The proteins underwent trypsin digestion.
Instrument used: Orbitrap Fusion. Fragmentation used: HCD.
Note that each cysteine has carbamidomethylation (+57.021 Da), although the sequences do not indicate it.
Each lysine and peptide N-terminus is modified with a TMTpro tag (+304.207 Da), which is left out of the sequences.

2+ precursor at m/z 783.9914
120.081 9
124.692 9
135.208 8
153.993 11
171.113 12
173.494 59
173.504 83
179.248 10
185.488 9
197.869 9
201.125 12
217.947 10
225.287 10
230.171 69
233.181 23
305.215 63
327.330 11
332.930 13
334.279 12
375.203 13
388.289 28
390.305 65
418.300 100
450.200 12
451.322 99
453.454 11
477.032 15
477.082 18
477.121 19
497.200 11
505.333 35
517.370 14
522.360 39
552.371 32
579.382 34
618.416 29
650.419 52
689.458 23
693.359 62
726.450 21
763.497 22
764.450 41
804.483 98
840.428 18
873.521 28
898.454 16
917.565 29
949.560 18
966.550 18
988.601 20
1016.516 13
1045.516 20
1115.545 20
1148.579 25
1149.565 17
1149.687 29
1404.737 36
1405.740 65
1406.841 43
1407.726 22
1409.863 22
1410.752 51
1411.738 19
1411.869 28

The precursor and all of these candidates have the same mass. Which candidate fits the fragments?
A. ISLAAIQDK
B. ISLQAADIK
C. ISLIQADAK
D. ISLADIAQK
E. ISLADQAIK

The peptide is ISLADIAQK (D).

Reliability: firm, 99%
Peak assignments: 305.215 (cleaved tag) | 390.305 (a1+) | 418.300 (b1+) | 451.322 (y1+) | 505.333 (b2+) | 579.382 (y2+) | 618.416 (b3+) | 650.419 (y3+) | 689.458 (b4+) | 763.497 (y4+) | 804.483 (b5+) | 917.565 (b6+) | 949.560 (y6+) | 988.601 (b7+) | 1149.687 (y8+)
Another precursor seems to contribute: ICDFGFAK (2+), giving 522.360 (y2+) | 693.359 (b3+) | 726.450 (y4+) | 840.428 (b4+) | 873.521 (y5+) | 1148.579 (y7+)